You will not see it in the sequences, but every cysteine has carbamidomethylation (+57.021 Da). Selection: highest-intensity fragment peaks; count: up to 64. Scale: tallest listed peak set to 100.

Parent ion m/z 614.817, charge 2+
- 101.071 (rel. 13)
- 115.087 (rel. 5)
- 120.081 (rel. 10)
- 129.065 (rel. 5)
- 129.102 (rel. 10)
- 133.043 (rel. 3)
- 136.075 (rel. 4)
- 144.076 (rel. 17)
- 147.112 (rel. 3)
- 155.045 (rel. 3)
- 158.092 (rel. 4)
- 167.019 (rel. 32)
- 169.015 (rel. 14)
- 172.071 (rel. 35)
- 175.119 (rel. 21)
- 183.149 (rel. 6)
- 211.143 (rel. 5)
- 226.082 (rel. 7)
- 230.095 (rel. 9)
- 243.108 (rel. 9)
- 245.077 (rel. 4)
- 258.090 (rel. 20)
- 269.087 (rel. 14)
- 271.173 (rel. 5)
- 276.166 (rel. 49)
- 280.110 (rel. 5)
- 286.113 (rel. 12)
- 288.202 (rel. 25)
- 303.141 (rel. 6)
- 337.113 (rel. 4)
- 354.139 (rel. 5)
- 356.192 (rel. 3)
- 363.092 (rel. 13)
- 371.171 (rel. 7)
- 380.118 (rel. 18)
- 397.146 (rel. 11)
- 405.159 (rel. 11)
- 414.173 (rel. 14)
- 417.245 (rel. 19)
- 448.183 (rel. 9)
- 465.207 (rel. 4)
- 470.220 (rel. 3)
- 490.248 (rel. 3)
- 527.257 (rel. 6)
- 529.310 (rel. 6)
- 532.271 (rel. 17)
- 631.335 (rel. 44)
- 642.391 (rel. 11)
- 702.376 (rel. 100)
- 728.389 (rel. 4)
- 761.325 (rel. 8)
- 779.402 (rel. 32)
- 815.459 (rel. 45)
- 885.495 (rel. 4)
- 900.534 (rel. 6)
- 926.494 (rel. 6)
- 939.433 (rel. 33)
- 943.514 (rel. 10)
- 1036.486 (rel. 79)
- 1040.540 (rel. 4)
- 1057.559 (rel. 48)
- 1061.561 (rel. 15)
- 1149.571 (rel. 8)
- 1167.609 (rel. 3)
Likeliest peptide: [+43.0058]-QNQIAVDEIR
Conf.: 0.90
Modified residues: carbamylation on the N-terminus; Elemental formula: C50H85N17O19; Monoisotopic mass: 1227.6208 Da; Share of listed intensity explained: 50%; Bond coverage: 9 of 9; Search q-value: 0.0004; From protein: Myeloperoxidase (MPO, P05164); Order taken from the database: none
Interpreted peaks: [(175.12, "y1"), (288.20, "y2"), (417.25, "y3"), (532.27, "y4"), (631.34, "y5"), (702.38, "y6"), (815.46, "y7"), (943.51, "y8"), (1057.56, "y9"), (172.07, "b1"), (286.11, "b2"), (414.17, "b3"), (527.26, "b4"), (158.09, "y1-NH3"), (271.17, "y2-NH3"), (926.49, "y8-NH3"), (1040.54, "y9-NH3"), (269.09, "b2-NH3"), (397.15, "b3-NH3"), (144.08, "a1"), (243.11, "internal-NQ"), (245.08, "internal-DE"), (356.19, "internal-NQI"), (101.07, "immonium Q")]

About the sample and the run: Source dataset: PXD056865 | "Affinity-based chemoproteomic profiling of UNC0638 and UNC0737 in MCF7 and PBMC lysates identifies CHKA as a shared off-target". The sample analysed here came from Homo sapiens. Sample details: strain: peripheral blood mononuclear cells; material: whole cell lysate; extract: affinity pull-down on immobilised UNC0965 (biotinylated UNC0638). The enzyme used for digestion was trypsin. The data come from Q Exactive. These are deconvoluted peaks, so an ion of higher charge, the precursor included, can appear at its 1+ m/z.